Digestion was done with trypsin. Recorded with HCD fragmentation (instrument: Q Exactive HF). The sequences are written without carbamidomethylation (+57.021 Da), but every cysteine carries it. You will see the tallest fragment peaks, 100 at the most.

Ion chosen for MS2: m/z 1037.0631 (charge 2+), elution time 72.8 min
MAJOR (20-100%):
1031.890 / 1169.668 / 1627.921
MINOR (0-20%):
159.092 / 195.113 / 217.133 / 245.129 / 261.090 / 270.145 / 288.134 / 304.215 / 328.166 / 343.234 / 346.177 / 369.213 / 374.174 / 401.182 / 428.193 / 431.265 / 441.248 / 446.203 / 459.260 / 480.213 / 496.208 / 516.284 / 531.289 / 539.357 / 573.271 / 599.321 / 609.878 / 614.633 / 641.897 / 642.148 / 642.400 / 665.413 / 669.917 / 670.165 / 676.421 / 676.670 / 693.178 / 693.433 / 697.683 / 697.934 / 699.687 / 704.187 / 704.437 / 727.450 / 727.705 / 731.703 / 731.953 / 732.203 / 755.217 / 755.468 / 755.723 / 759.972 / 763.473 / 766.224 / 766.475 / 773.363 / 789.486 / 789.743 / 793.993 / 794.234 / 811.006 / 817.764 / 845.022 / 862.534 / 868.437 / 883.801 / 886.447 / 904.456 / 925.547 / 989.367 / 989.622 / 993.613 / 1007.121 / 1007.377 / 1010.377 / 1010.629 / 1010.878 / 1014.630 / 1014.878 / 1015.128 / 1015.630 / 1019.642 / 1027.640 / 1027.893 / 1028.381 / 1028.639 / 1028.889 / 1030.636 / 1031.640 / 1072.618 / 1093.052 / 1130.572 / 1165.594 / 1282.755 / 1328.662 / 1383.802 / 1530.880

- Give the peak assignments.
  y5 = 531.289 | y9 = 925.547 | y10 +F = 1072.618 | y11 +P = 1169.668 | y12 +I = 1282.755 | y13 +T = 1383.802 | y14 +F = 1530.880 | y15 +P = 1627.921 | b2 +WT = 288.134 | b4 +GT = 446.203 | b8 = 904.456 | b4-H2O = 428.193 | b7-H2O = 773.363 | b8-H2O = 886.447 | b10-H2O = 1130.572 | int PTA = 270.145 | int TPF-H2O = 328.166 | int TPF = 346.177 | int PFTI = 459.260 | imm W = 159.092

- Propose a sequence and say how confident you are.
  #1 WTGTPFTIPFPALLSPTAR (99%)

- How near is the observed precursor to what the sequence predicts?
  The calculated m/z is 1037.0620, so the error is +1.0 ppm.

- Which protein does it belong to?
  Sll1913 protein (sll1913, P73250), residues 387 to 405.

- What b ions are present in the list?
  b2, b4 and b8.

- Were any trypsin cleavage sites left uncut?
  There are none.